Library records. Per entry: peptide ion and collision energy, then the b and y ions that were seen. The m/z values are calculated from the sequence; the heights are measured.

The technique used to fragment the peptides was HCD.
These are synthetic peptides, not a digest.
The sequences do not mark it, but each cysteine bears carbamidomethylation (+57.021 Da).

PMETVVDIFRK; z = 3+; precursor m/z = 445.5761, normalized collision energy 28
147.113;3% "y1"
225.645;2% "y3 2+"
229.101;15% "b2"
282.187;38% "y4 2+"
303.214;5% "y2"
339.700;19% "y5 2+"
358.143;27% "b3"
389.235;21% "y6 2+"
438.769;6% "y7 2+"
450.282;51% "y3"
459.191;40% "b4"
489.293;12% "y8 2+"
553.814;32% "y9 2+"
558.259;43% "b5"
563.366;35% "y4"
594.808;2% "b10 2+"
619.334;44% "y10 2+"
657.328;5% "b6"
678.393;100% "y5"
772.355;14% "b7"
777.462;30% "y6"
876.530;6% "y7"
977.578;6% "y8"
1106.620;1% "y9"

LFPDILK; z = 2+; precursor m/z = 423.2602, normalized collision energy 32
147.113;18% "y1"
260.197;25% "y2"
261.160;11% "b2"
293.184;19% "y5 2+"
373.281;17% "y3"
488.308;13% "y4"
585.361;100% "y5"
732.429;8% "y6"

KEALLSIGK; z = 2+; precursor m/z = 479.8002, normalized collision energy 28
147.113;17% "y1"
204.134;58% "y2"
258.145;10% "b2"
317.218;15% "y3"
329.182;6% "b3"
404.250;31% "y4"
442.266;7% "b4"
517.334;23% "y5"
555.350;11% "b5"
630.419;18% "y6"
642.382;13% "b6"
701.456;90% "y7"
755.466;12% "b7"
812.488;15% "b8"
830.498;100% "y8"

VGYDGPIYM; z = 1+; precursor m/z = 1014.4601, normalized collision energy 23
313.122;6% "y2"
320.160;1% "b3"
426.206;1% "y3"
435.187;6% "b4"
492.209;4% "b5"
523.258;37% "y4"
580.280;51% "y5"
589.262;5% "b6"
695.307;17% "y6"
702.346;93% "b7"
858.370;13% "y7"
865.409;100% "b8"
915.392;5% "y8"

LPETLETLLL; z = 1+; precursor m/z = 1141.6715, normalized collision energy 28
211.144;9% "b2"
245.186;3% "y2"
340.187;13% "b3"
441.234;59% "b4"
554.318;36% "b5"
683.361;55% "b6"
784.409;100% "b7"
897.493;90% "b8"
1010.577;39% "b9"
1028.587;7% "y9"

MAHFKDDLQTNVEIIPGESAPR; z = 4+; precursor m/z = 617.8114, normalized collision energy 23
175.119;1% "y1"
272.172;1% "y2"
340.144;1% "b3"
343.209;1% "y3"
357.182;100% "y7 2+"
413.725;4% "y8 2+"
430.241;4% "y4"
467.559;1% "b12 3+"
510.573;4% "b13 3+"
543.755;1% "b9 2+"
548.268;2% "b14 3+"
559.283;3% "y5"
585.963;1% "b15 3+"
616.305;9% "y6"
618.314;47% "b16 3+"
651.301;3% "b11 2+"
700.835;10% "b12 2+"
713.358;80% "y7"
765.356;63% "b13 2+"
821.898;70% "b14 2+"
826.442;2% "y8"
878.440;21% "b15 2+"
939.526;1% "y9"
958.445;1% "b8"
1068.568;1% "y10"
1086.504;1% "b9"

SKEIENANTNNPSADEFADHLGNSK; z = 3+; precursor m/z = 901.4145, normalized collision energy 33
147.113;17% "y1"
216.134;80% "b2"
345.177;49% "b3"
405.209;72% "y4"
458.261;30% "b4"
518.293;49% "y5"
608.284;37% "b11 2+"
655.352;82% "y6"
744.342;100% "y14 2+"
770.379;46% "y7"
772.384;32% "b7"
841.416;77% "y8"
988.485;56% "y9"
1101.517;25% "b10"
1117.527;38% "y10"
1215.560;96% "b11"
1232.554;74% "y11"
1303.591;36% "y12"
1390.623;35% "y13"
1470.682;31% "b14"
1487.676;79% "y14"

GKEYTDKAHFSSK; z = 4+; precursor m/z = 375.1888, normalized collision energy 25
147.113;32% "y1"
186.124;49% "b2"
226.119;15% "y6 3+"
234.145;32% "y2"
234.626;55% "y4 2+"
268.817;6% "y7 3+"
290.142;5% "b5 2+"
303.156;15% "y5 2+"
307.159;13% "y8 3+"
315.166;33% "b3"
321.177;92% "y3"
338.674;29% "y6 2+"
340.842;24% "y9 3+"
344.170;33% "b9 3+"
393.193;9% "b10 3+"
395.196;30% "y10 3+"
402.722;45% "y7 2+"
422.203;18% "b11 3+"
438.210;37% "y11 3+"
447.222;5% "b8 2+"
451.214;29% "b12 3+"
460.235;88% "y8 2+"
468.245;69% "y4"
478.230;29% "b4"
480.909;10% "y12 3+"
510.759;79% "y9 2+"
515.751;100% "b9 2+"
589.285;6% "b10 2+"
592.291;19% "y10 2+"
605.304;20% "y5"
676.341;24% "y6"
694.304;6% "b6"